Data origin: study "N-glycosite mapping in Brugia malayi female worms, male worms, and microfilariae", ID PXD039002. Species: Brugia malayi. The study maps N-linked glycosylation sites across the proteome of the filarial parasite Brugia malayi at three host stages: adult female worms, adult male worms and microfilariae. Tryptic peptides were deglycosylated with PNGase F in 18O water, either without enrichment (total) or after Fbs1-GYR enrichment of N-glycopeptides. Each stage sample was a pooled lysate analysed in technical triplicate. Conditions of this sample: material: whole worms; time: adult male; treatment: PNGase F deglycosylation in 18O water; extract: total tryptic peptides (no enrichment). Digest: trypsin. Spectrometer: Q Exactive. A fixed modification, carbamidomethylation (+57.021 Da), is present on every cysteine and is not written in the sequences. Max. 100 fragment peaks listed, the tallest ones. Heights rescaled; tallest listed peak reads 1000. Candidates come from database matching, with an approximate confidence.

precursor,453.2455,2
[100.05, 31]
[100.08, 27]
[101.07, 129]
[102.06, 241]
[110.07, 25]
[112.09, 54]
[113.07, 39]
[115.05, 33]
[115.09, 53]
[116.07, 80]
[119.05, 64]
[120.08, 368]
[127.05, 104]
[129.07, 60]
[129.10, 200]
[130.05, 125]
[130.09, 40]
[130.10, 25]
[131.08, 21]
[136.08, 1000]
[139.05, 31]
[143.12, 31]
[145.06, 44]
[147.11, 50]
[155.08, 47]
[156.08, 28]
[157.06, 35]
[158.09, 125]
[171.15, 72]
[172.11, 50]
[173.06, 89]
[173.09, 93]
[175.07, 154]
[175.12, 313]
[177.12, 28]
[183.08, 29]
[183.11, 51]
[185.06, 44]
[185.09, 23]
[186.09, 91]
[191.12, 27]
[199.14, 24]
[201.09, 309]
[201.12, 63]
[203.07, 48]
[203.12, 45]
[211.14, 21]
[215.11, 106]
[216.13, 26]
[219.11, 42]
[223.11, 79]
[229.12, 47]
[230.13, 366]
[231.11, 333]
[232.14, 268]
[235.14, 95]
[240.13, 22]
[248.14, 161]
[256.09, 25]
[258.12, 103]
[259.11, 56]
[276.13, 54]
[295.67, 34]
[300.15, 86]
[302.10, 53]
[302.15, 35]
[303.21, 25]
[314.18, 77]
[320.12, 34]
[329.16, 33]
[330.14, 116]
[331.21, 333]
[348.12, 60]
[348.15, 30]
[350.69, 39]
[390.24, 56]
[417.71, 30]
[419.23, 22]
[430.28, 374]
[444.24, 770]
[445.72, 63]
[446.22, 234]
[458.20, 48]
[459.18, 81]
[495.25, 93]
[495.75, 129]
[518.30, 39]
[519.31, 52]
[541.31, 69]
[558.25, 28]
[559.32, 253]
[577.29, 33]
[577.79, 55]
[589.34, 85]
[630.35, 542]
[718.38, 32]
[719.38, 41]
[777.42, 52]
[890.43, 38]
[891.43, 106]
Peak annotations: y1 +R = 175.12, y2 +G = 232.14, y3 +V = 331.21, y4 +V = 430.28, y5 +E = 559.32, y6 +A = 630.35, y7 +F = 777.42, b2 +QF = 276.13, y1-NH3 = 158.09, y2-NH3 = 215.11, y3-NH3 = 314.18, y5-H2O = 541.31, b2-H2O = 258.12, b2-NH3 = 259.11, b3-H2O = 329.16, b3-NH3 = 330.14, b4-H2O = 458.20, b4-NH3 = 459.18, b5-NH3 = 558.25, a1 = 101.07, a2 = 248.14, prec-H2O 2+ = 444.24, VV-CO internal = 171.15, AE-CO internal = 173.09, AE-H2O internal = 183.08, FA-CO internal = 191.12, VV internal = 199.14, AE internal = 201.09, EV-CO internal = 201.12, FA internal = 219.11, EV internal = 229.12, AEV internal = 300.15, FAE internal = 348.15, E immonium = 102.06, R-NH3 immonium = 112.09, F immonium = 120.08
Possible identities: {"QFAEVVGR": "very high"}
PTMs: none; Elemental formula: C40H64N12O12; Precursor mass error: -0.2 ppm; Matched intensity: 52%; Cleavages seen: 7 of 7; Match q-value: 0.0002; Source protein: Phosphoglycerate kinase (bma-pgk-1, A0A0H5S3P5); Protein positions: 321-328; Organism: Brugia malayi